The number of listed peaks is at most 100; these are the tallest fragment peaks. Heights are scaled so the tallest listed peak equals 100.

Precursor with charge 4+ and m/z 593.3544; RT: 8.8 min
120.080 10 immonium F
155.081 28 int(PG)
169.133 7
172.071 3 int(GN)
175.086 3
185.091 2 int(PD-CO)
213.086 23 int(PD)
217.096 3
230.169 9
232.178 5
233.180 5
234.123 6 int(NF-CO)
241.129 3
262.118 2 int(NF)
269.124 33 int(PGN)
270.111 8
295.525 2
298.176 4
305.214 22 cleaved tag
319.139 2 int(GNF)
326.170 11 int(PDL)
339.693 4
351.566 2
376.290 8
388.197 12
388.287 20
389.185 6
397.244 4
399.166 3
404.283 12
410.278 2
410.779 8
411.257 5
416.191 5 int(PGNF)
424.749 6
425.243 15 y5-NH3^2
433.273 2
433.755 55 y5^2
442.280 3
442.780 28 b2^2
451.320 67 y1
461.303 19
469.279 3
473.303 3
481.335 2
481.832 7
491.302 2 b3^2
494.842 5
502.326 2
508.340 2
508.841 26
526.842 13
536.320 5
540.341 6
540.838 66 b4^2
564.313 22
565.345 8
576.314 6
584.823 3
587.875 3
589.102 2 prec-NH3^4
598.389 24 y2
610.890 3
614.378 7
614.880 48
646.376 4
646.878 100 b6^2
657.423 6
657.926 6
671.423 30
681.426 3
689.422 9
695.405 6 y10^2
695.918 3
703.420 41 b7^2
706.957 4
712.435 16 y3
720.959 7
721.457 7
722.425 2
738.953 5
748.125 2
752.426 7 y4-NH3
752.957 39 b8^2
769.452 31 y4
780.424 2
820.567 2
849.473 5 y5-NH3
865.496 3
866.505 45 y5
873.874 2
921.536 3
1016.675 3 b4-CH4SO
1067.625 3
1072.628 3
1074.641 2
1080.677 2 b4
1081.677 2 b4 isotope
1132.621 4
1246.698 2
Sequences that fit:
1) (+304.21)-M(+15.99)K(+304.21)PVPDLVPGNFK(+304.21) - 0.99
Modifications: a TMTpro tag on the N-terminus, oxidation on M1, a TMTpro tag on K2 and a TMTpro tag on K13; Monoisotopic mass: 2369.3963 Da; Matched intensity: 61%; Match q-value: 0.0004; From protein: Fibrinogen alpha chain (FGA, P02671); Location: 226-238; Neutral mass: 2369.388 Da

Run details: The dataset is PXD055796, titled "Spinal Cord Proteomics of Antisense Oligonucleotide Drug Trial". The origin of the sample is Homo sapiens. Sample conditions: run type: fraction series; material: spinal cord tissue; extract: high-pH reversed-phase peptide fraction; fraction: 28. enzyme=trypsin. Spectra from Orbitrap Astral, fragmentation method HCD.